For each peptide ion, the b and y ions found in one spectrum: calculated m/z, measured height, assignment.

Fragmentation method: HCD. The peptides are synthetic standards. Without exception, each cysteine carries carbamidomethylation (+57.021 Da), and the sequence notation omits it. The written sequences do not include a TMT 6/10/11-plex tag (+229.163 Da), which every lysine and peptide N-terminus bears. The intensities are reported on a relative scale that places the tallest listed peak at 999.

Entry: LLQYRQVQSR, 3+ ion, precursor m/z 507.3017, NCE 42
[
175.119 ... 849 <y1>
262.151 ... 280 <y2>
343.254 ... 999 <b1>
387.222 ... 30 <y6^2>
390.210 ... 410 <y3>
452.284 ... 509 <b5^2>
456.338 ... 959 <b2>
468.754 ... 70 <y7^2>
489.278 ... 420 <y4>
516.314 ... 390 <b6^2>
532.783 ... 90 <y8^2>
565.848 ... 210 <b7^2>
584.397 ... 659 <b3>
589.325 ... 290 <y9^2>
617.337 ... 470 <y5>
629.877 ... 200 <b8^2>
673.393 ... 210 <b9^2>
747.460 ... 120 <b4>
]

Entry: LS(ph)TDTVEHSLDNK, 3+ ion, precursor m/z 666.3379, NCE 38
[
343.254 ... 200 <b1>
376.276 ... 340 <y1>
471.764 ... 380 <y6^2>
490.319 ... 999 <y2>
510.253 ... 50 <b2>
536.285 ... 40 <y7^2>
585.819 ... 20 <y8^2>
596.776 ... 140 <b8^2>
605.346 ... 829 <y3>
636.343 ... 50 <y9^2>
640.292 ... 70 <b9^2>
718.430 ... 649 <y4>
726.327 ... 150 <b4>
744.381 ... 20 <y11^2>
754.348 ... 20 <b11^2>
805.462 ... 929 <y5>
827.375 ... 60 <b5>
942.521 ... 140 <y6>
1055.486 ... 180 <b7>
1071.563 ... 40 <y7>
]

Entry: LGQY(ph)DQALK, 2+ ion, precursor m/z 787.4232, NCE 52
[
343.254 ... 999 <b1>
376.276 ... 909 <y1>
400.276 ... 679 <b2>
489.360 ... 270 <y2>
528.334 ... 430 <b3>
560.397 ... 120 <y3>
688.456 ... 40 <y4>
771.364 ... 30 <b4>
886.391 ... 150 <b5>
1014.450 ... 40 <b6>
]

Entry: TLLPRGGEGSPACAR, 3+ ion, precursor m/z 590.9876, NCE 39
[
175.119 ... 699 <y1>
239.116 ... 10 <y4^2>
246.156 ... 170 <y2>
287.642 ... 100 <y5^2>
331.218 ... 519 <b1>
405.774 ... 110 <b5^2>
406.187 ... 100 <y3>
444.302 ... 999 <b2>
462.795 ... 30 <b7^2>
477.224 ... 130 <y4>
481.211 ... 20 <y10^2>
527.316 ... 130 <b8^2>
555.827 ... 170 <b9^2>
557.386 ... 849 <b3>
559.262 ... 10 <y11^2>
574.277 ... 450 <y5>
599.343 ... 460 <b10^2>
607.788 ... 140 <y12^2>
647.869 ... 80 <b11^2>
661.309 ... 90 <y6>
664.330 ... 50 <y13^2>
683.388 ... 160 <b12^2>
718.330 ... 370 <y7>
720.872 ... 90 <y14^2>
763.403 ... 80 <b13^2>
798.922 ... 60 <b14^2>
847.373 ... 70 <y8>
904.394 ... 120 <y9>
961.416 ... 450 <y10>
]